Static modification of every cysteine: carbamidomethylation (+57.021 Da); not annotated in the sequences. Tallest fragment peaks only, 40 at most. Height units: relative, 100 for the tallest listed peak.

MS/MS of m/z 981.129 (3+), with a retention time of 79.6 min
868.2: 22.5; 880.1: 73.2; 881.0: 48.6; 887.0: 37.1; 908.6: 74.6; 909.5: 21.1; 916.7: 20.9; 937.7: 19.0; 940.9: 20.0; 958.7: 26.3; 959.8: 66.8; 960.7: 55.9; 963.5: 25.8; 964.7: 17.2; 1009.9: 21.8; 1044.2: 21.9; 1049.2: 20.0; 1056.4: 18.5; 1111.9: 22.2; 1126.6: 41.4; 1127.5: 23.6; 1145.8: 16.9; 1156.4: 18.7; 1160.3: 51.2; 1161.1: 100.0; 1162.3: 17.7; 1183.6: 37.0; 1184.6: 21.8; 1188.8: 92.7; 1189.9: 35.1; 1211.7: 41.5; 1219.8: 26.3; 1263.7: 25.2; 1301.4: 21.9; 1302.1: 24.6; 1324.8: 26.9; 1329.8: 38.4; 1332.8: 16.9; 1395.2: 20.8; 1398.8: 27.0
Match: GPEGPQGPP[Oxidation]GHVGPP[Oxidation]GP[Oxidation]DECEILDIIMK (prob. 0.15) or GPEGPQGPP[Oxidation]GHVGP[Oxidation]P[Oxidation]GPDECEILDIIMK (prob. 0.15)
Observed mass: 2940.365 Da
Fragment annotation under the best match:
| m/z | ion |
|---|---|
| 880.1 | y15^2+ |
| 887.0 | y25^3+ |
| 908.6 | y16^2+ |
| 1049.2 | b21^2+ |
| 1111.9 | y20^2+ |
| 1126.6 | b12 |
| 1127.5 | b12 isotope |
| 1160.3 | y21^2+ |
| 1183.6 | b13 |
| 1184.6 | b13 isotope |
| 1188.8 | y22^2+ |
| 1219.8 | b24^2+ |
| 1263.7 | y10 |
| 1301.4 | y24^2+ |
| 1329.8 | y25^2+ |
| 1332.8 | b26^2+ |

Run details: Taxon: Rattus norvegicus. Decellularized ECM pellets solubilized in sodium deoxycholate, reduced, alkylated, trypsin digested, C18 desalted; EASY-nLC Reprosil C18-AQ 80 min gradient, LTQ-Orbitrap Velos positive DDA, CID top 21, label-free LFQ. The sample: strain: Sprague-Dawley; extract: decellularized extracellular matrix; sex: female. Proteins were proteolysed with trypsin. Recorded with CID fragmentation (instrument: LTQ Orbitrap Velos). Fragment m/z values are accurate only to about 0.5.